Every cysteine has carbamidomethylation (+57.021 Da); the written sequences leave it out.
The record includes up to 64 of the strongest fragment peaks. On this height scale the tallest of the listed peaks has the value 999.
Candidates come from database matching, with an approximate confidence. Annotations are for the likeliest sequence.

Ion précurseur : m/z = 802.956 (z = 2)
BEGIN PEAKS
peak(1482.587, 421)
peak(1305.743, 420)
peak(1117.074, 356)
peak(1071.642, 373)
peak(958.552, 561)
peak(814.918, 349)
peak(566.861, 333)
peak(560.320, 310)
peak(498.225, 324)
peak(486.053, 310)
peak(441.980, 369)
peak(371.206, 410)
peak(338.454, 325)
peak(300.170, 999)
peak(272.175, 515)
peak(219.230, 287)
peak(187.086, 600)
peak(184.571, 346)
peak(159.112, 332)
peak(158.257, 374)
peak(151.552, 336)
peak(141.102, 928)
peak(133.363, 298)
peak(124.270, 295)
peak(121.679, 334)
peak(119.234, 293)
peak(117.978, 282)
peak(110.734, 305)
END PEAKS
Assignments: y8 958.552, y9 1071.642, y11 1305.743, b2 300.170, b3 371.206, a2 272.175
Hits: {"LWAYLTIQQLLDK": "good, 90%"}
Modified residues: none; Calculated monoisotopic mass: 1603.8974 Da; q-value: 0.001; Neutral mass: 1603.897 Da

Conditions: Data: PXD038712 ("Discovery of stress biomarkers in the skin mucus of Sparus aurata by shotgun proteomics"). This one is from Sparus aurata. Conditions of this sample: material: skin mucus; treatment: hypoxia. Protease: trypsin. Instrument: Q Exactive.